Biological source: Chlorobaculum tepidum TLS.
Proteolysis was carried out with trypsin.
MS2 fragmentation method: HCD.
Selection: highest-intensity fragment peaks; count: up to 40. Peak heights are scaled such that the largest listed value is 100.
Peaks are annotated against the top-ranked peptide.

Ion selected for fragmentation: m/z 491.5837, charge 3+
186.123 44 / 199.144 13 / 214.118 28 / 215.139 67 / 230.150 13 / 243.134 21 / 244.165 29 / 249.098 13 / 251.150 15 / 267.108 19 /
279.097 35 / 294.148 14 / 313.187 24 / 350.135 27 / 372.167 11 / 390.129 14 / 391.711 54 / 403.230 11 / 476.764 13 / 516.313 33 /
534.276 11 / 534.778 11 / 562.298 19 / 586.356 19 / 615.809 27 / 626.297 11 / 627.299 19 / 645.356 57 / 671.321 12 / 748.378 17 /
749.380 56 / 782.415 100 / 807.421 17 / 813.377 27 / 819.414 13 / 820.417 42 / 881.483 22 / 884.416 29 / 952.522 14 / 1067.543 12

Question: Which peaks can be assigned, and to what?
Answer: 215.139 -> a2; 243.134 -> b2; 249.098 -> HE-H2O internal; 267.108 -> HE internal; 279.097 -> YD internal; 350.135 -> YDA internal; 391.711 -> y6++; 403.230 -> y3; 476.764 -> y8++; 516.313 -> y4; 534.276 -> y9++; 534.778 -> y9++ M+1; 615.809 -> y10++; 645.356 -> y5; 671.321 -> y11-H2O++; 782.415 -> y6; 881.483 -> y7; 952.522 -> y8; 1067.543 -> y9

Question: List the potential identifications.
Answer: LEYDAVHELLDR
Match confidence: confident

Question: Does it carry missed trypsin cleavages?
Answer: Zero missed sites.